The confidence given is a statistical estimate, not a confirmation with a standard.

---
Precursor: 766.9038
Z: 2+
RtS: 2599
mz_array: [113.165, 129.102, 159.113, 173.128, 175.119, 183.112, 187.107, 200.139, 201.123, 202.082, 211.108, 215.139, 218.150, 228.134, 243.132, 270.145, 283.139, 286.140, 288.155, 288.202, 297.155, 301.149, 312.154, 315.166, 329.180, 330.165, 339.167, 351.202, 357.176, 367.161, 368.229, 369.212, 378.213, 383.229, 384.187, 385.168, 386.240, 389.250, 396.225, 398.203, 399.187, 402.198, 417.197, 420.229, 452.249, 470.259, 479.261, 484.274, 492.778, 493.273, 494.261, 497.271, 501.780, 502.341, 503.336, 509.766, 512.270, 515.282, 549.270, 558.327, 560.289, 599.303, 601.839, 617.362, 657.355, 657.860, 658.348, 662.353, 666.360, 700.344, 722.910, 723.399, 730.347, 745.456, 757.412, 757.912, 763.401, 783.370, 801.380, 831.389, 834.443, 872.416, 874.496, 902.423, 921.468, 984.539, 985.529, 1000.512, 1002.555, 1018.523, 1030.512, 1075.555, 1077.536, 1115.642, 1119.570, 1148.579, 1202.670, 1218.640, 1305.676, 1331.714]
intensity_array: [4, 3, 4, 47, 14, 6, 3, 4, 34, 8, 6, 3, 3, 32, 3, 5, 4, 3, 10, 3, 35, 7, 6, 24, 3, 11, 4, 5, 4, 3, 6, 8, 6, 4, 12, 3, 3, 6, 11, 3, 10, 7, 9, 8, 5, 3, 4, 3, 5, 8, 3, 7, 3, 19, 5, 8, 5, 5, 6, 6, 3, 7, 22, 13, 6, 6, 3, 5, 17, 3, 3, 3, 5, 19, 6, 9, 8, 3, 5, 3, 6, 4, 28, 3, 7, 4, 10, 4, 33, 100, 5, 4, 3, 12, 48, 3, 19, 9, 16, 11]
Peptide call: INSVTPSATLEMAAK [near certain, 99%]
Modified residues: none
Elemental formula: C65H113N17O23S
Calculated monoisotopic mass: 1531.7916 Da
Bond coverage: 11 of 14
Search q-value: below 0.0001
Measured neutral mass: 1531.793 Da
Annotated peaks: y1-H2O 129.102, internal SV-CO 159.113, internal SV 187.107, a2 200.139, y2-NH3 201.123, internal NS 202.082, b2-NH3 211.108, internal TL 215.139, y2 218.150, b2 228.134, internal LE 243.132, internal SVT-H2O 270.145, internal NSV-H2O 283.139, internal TPS 286.140, internal SVT 288.155, b3-H2O 297.155, internal NSV 301.149, b3 315.166, internal TPSA 357.176, b4-H2O 396.225, internal NSVT 402.198, y4 420.229, internal PSATL 470.259, b5-H2O 497.271, y10++ 509.766, b5 515.282, y5 549.270, y11++ 560.289, internal PSATLE 599.303, y6 662.353, y7 763.401, y8 834.443, y9 921.468, b10 984.539, y10-H2O 1000.512, y10 1018.523, y11 1119.570, y12 1218.640, y13 1305.676
Probably co-isolated: SLESLQEKDLTIR [z=2] - y1 175.119, y2 288.202, b3 330.165, y3 389.250, b4 417.197, y5 617.362, y6 745.456, y7 874.496, y8 1002.555, y9 1115.642, y10 1202.670, y11 1331.714

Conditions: organism=Maribacter sp. MAR_2009_72. Sample details: strain: MAR_2009_72 (DSM 29384); material: cells; medium: HaHa_100V with 0.3 g/L casamino acids; treatment: galactose; dose: 2 g/L; time: harvest at OD600 0.25. Proteolysis was carried out with trypsin. Spectra from Q Exactive HF, fragmentation method HCD.